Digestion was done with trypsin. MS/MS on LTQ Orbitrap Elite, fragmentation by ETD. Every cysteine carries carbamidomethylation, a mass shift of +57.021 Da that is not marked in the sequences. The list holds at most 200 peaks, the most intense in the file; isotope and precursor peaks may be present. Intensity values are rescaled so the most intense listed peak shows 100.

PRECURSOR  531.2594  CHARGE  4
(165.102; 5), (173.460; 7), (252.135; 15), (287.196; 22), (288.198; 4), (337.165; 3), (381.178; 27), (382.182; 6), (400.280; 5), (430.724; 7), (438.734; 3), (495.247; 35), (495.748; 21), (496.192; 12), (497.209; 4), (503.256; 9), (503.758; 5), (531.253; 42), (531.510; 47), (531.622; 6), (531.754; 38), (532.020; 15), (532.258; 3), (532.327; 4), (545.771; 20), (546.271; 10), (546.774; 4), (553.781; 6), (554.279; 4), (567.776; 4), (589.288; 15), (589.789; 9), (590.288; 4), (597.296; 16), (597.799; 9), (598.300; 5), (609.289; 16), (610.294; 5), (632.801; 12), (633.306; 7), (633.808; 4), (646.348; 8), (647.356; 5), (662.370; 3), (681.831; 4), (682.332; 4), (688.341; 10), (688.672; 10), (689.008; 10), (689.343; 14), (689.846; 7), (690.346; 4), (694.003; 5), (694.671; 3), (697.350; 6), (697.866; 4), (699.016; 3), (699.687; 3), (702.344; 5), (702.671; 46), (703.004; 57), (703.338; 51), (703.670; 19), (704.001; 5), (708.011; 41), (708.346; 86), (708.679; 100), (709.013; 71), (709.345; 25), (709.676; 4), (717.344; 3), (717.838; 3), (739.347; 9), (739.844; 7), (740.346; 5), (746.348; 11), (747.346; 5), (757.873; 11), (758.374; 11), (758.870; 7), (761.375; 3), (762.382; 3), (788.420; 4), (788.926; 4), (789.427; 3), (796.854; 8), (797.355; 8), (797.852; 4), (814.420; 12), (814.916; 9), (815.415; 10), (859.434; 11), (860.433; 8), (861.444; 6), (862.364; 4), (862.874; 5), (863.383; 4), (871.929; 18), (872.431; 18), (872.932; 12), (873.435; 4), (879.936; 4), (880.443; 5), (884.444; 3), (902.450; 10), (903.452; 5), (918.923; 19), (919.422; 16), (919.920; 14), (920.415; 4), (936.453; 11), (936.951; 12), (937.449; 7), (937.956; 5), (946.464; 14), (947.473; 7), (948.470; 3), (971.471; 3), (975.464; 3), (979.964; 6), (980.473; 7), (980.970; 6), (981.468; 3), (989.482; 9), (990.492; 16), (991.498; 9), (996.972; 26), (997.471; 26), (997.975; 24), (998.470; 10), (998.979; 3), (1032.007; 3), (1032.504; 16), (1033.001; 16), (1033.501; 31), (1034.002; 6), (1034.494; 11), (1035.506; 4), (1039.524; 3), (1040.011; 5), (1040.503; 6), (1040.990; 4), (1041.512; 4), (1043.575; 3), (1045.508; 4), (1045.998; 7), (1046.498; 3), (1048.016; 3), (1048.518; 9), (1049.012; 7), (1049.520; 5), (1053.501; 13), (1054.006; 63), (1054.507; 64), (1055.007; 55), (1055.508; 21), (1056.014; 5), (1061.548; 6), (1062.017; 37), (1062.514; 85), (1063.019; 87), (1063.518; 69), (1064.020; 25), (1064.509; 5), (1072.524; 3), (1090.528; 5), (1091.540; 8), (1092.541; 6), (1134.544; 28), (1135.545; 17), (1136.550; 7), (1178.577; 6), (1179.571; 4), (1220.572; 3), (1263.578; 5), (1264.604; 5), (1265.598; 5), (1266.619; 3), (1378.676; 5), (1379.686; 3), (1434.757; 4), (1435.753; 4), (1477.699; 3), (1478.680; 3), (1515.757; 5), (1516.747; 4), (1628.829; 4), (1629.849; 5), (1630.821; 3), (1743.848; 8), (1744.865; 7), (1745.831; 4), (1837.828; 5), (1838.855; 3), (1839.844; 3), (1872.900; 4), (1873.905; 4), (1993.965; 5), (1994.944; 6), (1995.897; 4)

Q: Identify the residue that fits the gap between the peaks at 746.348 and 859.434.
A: The residue mass of leucine or isoleucine (L/I) is 113.084, which matches the gap of 113.086.

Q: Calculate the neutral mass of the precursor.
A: The expression (m/z − 1.00728) × 4 evaluates to 2121.008 Da.

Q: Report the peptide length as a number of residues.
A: 18 residues long.

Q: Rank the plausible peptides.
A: FSEDLHLSSTEVDDMIRK
Certainty: very strong, 99%

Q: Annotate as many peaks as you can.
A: 708.679 -> prec^3+2i, 708.346 -> prec^3+i, 709.013 -> prec^3+3i, 708.011 -> prec^3, 495.247 -> z8^2, 1134.544 -> c10, 381.178 -> c3, 996.972 -> c17^2, 997.471 -> c17^2+i, 997.975 -> c17^2+2i, 287.196 -> z2, 495.748 -> z8^2+i, 545.771 -> z9^2, 918.923 -> c16^2, 871.929 -> z15^2, 872.431 -> z15^2+i, 1135.545 -> c10+i, 919.422 -> c16^2+i, 609.289 -> c5, 990.492 -> z8+H, 589.288 -> z10^2, 252.135 -> c2, 919.920 -> c16^2+2i, 946.464 -> c8, 936.951 -> z16^2+i, 632.801 -> z11^2, 872.932 -> z15^2+2i, 814.420 -> z14^2, 746.348 -> c6, 757.873 -> z13^2, 859.434 -> c7, 758.374 -> z13^2+i, 936.453 -> z16^2, 998.470 -> c17^2+3i, 546.271 -> z9^2+i, 815.415 -> z14^2+2i, 989.482 -> z8, 739.347 -> c13^2, 589.789 -> z10^2+i, 814.916 -> z14^2+i, 991.498 -> z8+H+i, 646.348 -> z5, 797.355 -> c14^2+i, 796.854 -> c14^2, 1091.540 -> z9+H, 860.433 -> c7+i, 937.449 -> z16^2+2i, 739.844 -> c13^2+i, 430.724 -> z7^2, 633.306 -> z11^2+i, 758.870 -> z13^2+2i, 947.473 -> c8+i, 980.473 -> z17^2+i, 1136.550 -> c10+2i, 980.970 -> z17^2+2i, 861.444 -> c7+2i, 1092.541 -> z9+H+i, 382.182 -> c3+i, 1178.577 -> z10+H, 979.964 -> z17^2, 165.102 -> c1, 610.294 -> c5+i, 1264.604 -> z11, 1090.528 -> z9, 400.280 -> z3, 740.346 -> c13^2+2i, 1263.578 -> c11, 1515.757 -> z13+H, 1265.598 -> z11+H, 747.346 -> c6+i, 647.356 -> z5+H, 937.956 -> z16^2+3i, 681.831 -> c12^2, 546.774 -> z9^2+2i, 633.808 -> z11^2+2i, 1873.905 -> z16+H+i, 873.435 -> z15^2+3i, 920.415 -> c16^2+3i, 797.852 -> c14^2+2i, 288.198 -> z2+i, 1179.571 -> z10+H+i, 590.288 -> z10^2+2i, 1516.747 -> z13+H+i, 567.776 -> c10^2, 682.332 -> c12^2+i, 1872.900 -> z16+H, 532.327 -> z4+H, 1628.829 -> z14+H, 1477.699 -> c13, 662.370 -> y5, 981.468 -> z17^2+3i, 761.375 -> z6, 762.382 -> z6+H, 948.470 -> c8+2i